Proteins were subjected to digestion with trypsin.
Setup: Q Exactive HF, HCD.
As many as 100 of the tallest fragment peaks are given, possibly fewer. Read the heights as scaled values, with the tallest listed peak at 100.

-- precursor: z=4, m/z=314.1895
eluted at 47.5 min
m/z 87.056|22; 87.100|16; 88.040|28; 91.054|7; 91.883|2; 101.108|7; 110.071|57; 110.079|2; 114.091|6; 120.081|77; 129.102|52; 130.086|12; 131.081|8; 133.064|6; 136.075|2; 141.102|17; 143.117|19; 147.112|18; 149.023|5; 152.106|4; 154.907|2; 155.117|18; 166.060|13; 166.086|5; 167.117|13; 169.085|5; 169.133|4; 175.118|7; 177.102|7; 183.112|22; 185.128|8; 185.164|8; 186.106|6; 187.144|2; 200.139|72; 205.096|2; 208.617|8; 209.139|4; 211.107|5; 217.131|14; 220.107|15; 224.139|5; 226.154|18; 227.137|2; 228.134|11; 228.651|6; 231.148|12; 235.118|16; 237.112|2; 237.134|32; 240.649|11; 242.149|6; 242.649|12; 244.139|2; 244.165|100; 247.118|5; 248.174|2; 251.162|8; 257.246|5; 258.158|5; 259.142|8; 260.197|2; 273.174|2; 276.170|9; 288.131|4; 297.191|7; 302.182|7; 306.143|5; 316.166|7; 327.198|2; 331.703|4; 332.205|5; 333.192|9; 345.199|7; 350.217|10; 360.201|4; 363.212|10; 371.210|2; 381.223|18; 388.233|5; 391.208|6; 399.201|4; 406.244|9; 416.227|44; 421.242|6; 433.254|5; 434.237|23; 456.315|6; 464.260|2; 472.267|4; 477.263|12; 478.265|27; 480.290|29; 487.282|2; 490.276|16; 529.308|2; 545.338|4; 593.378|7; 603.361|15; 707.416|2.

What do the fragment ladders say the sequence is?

The precursor has m/z 314.1895 and charge 4+, which gives a neutral mass of 1252.729 Da.

Reading from the C-terminal end, the y series starts at water plus a proton (19.018):
y1 147.112: +128.094 = K
y2 244.165: +97.053 = P
y3 381.223: +137.058 = H
y4 480.290: +99.067 = V
y5 593.378: +113.088 = L/I
y6 707.416: +114.038 = N
Spacing between the final y ion and MH+: 546.32 = an unassigned stretch

Beginning at a proton (1.007), read the b ions from the N-terminus:
b2 276.170: +275.163 = possibly F + K
b3 333.192: +57.022 = G
b4 434.237: +101.045 = T

From b 434.237, y 707.416 and the neutral mass: 113.09 = L/I

Together the steps give [275.163 Da]GTLNLVHPK, with each open stretch written as its mass. Any L could be I.

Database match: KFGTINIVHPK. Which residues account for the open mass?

KF accounts for the 275.163 gap (calc. 275.163).
The whole peptide comes to 1252.729 Da, against 1252.729 measured.

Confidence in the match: almost certain
Interpreted peaks: 244.165 y2, 120.081 imm(F), 110.071 imm(H), 129.102 y1-H2O, 416.227 b4-H2O, 480.290 y4, 434.237 b4, 87.056 imm(N), 381.223 y3, 226.154 y2-H2O, 147.112 y1, 130.086 y1-NH3, 240.649 y4(2+), 350.217 int. IVH, 363.212 y3-H2O, 406.244 a4, 276.170 b2, 333.192 b3, 208.617 b4-H2O(2+), 259.142 b2-NH3, 297.191 y5(2+), 101.108 a1, 593.378 y5, 316.166 b3-NH3, 258.158 b2-H2O, 306.143 int. FGT, 288.131 int. FGT-H2O, 248.174 a2, 464.260 int. NIVH, 707.416 y6, 227.137 y2-NH3, 529.308 b5-H2O